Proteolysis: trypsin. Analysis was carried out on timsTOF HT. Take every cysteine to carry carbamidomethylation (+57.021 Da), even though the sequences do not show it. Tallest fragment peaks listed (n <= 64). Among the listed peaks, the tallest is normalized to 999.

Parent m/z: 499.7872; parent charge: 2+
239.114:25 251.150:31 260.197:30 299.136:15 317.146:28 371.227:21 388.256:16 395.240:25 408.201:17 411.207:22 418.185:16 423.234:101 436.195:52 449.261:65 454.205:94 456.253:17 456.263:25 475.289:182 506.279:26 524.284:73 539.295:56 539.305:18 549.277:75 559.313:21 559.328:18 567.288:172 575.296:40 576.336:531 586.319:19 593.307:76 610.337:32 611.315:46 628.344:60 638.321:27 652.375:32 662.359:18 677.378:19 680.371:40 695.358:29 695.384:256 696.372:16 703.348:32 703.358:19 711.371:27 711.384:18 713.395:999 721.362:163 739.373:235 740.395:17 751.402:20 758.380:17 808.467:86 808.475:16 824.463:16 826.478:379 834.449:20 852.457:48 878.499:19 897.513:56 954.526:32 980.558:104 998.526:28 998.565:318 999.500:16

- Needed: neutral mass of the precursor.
  Applying (m/z − 1.00728) × 2 yields 997.560 Da.

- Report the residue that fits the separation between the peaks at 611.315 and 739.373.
  The gap amounts to 128.058; the matching residue is glutamine (Q) at residue mass 128.059.

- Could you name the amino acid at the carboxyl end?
  Lysine [K].

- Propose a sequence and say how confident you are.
  TAIHTSQIK
Probability correct: 99%

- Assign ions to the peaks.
  * 260.197 = y2
* 388.256 = y3
* 475.289 = y4
* 576.336 = y5
* 713.395 = y6
* 826.478 = y7
* 897.513 = y8
* 449.261 = y8^2
* 423.234 = b4
* 524.284 = b5
* 611.315 = b6
* 739.373 = b7
* 852.457 = b8
* 371.227 = y3-NH3
* 559.313 = y5-NH3
* 695.384 = y6-H2O
* 696.372 = y6-NH3
* 808.467 = y7-H2O
* 593.307 = b6-H2O
* 721.362 = b7-H2O
* 834.449 = b8-H2O
* 395.240 = a4
* 824.463 = a8
* 998.565 = precursor
* 239.114 = int. HT
* 251.150 = int. IH
* 299.136 = int. TSQ-H2O
* 317.146 = int. TSQ
* 454.205 = int. HTSQ

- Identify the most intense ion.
  m/z 713.395 corresponds to y6, i.e. the last 6 residues (HTSQIK), charge 1+.

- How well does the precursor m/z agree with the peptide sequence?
  m/z (calc) = 499.7851; error = +4.2 ppm.

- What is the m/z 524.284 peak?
  The ion b5 gives the peak at m/z 524.284; it corresponds to the first 5 residues (TAIHT), charge 1+.

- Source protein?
  Insulinase family protein (D1632_00705, A0A3M7LG34), residues 546 to 554.